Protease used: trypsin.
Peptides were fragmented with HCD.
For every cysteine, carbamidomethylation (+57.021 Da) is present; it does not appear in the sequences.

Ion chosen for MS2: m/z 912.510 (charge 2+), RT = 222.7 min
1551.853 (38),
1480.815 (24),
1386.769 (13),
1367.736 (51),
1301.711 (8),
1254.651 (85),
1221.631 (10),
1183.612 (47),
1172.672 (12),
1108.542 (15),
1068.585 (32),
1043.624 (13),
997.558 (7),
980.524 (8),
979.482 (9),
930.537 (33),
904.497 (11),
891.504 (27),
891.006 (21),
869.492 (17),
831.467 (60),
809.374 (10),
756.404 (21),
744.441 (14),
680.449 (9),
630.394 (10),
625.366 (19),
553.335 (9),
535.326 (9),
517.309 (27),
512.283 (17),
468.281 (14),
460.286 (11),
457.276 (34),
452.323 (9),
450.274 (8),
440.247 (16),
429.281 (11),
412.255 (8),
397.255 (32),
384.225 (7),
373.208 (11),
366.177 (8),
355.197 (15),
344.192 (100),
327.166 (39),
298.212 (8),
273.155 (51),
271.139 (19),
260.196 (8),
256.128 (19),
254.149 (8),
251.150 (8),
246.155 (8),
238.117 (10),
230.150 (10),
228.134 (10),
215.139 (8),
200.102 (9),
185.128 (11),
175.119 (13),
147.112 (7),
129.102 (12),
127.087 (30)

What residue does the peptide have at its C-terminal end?
K, lysine.

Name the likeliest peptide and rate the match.
[Carbamyl]-TKALLADAQLMLDHLK (0.98)

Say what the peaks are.
ion	m/z
y1-H2O	129.102
y1	147.112
AL internal	185.128
AQ internal	200.102
HL internal	251.150
b2-NH3	256.128
y2	260.196
b2	273.155
ALL internal	298.212
b3-NH3	327.166
b3	344.192
LDH internal	366.177
y3	397.255
a4	429.281
b4-NH3	440.247
b4	457.276
y4	512.283
b5-NH3	553.335
y5	625.366
y6	756.404
y15-H2O^2+	831.467
y7	869.492
y8-NH3	980.524
y10	1183.612
y11	1254.651
y12	1367.736
y13	1480.815
y14	1551.853

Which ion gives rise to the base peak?
m/z 344.192: b3, the first 3 residues (TKA), charge 1+.

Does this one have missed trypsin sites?
No cut occurred after K2, so the count is 1.

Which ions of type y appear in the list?
y1, y2, y3, y4, y5, y6, y7, y10, y11, y12, y13 and y14.